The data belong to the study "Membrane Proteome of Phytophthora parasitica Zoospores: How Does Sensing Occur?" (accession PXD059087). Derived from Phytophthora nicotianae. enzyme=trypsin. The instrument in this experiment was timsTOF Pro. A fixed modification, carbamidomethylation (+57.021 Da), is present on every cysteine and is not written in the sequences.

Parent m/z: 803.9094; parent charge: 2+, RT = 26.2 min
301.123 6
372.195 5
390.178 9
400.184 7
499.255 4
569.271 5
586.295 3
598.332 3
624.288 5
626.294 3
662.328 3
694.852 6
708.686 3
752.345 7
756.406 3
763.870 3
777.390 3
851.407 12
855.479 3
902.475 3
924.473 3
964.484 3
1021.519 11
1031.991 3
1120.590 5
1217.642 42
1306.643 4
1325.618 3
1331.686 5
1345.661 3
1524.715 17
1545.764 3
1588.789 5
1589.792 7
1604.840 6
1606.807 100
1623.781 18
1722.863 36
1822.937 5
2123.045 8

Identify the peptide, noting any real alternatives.
AFGNPVGIVQSTSSDK
ID confidence: 99%

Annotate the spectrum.
- 390.178: b4
- 569.271: b6-NH3
- 586.295: b6
- 624.288: y6
- 626.294: b7-NH3
- 694.852: y14++
- 752.345: y7
- 756.406: b8
- 851.407: y8
- 855.479: b9
- 964.484: y9
- 1021.519: y10
- 1120.590: y11
- 1217.642: y12
- 1331.686: y13
- 1345.661: b14
- 1606.807: prec

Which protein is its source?
Uncharacterized protein (AM587_10008044, A0A0W8BV22), residues 515 to 530; it is shared, with other genes numbering 4.

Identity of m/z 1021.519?
The m/z 1021.519 peak is y10, meaning the last 10 residues (GIVQSTSSDK), charge 1+.